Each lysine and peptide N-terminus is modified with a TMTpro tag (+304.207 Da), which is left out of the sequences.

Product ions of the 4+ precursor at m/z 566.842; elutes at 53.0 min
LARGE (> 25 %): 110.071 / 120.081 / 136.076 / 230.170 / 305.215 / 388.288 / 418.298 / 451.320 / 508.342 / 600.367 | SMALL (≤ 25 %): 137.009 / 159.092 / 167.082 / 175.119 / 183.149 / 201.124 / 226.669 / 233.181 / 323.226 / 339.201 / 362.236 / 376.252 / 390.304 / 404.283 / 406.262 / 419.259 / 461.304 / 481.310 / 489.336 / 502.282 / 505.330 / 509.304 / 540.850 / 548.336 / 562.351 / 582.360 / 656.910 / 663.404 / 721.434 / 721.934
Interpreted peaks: 451.320 -> y1 +K; 582.360 -> y2 +M; 418.298 -> b1 +L; 489.336 -> b2 +A; 600.367 -> b5(2+) +YKD; 656.910 -> b6(2+) +L; 721.434 -> b7(2+) +E; 390.304 -> a1; 136.076 -> immonium Y; 305.215 -> intact tag; 721.934 -> b7(2+) M+1
Peptide matches:
1) LAYKDLEIQMK (confidence 99%)
Molecular formula: C85[13C]21H177N17[15N]6O27S
Monoisotopic mass: 2263.3432 Da
Share of listed intensity explained: 41%
Bonds covered: 7 of 10
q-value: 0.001
Source protein: ADP-ribosylation factor GTPase-activating protein 3 (ARFGAP3, Q9NP61)
Residues: 277-287
Protein's organism: Homo sapiens
Measured neutral mass: 2263.339 Da
Residues whose order the peaks leave open: Y3-D5, I8-Q9

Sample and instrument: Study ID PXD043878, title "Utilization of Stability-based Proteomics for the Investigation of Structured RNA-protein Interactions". Taxon: Homo sapiens. Experimental condition: strain: LNCaP; material: nuclear lysate. The protease here was trypsin. Setup: Orbitrap Exploris 480, HCD.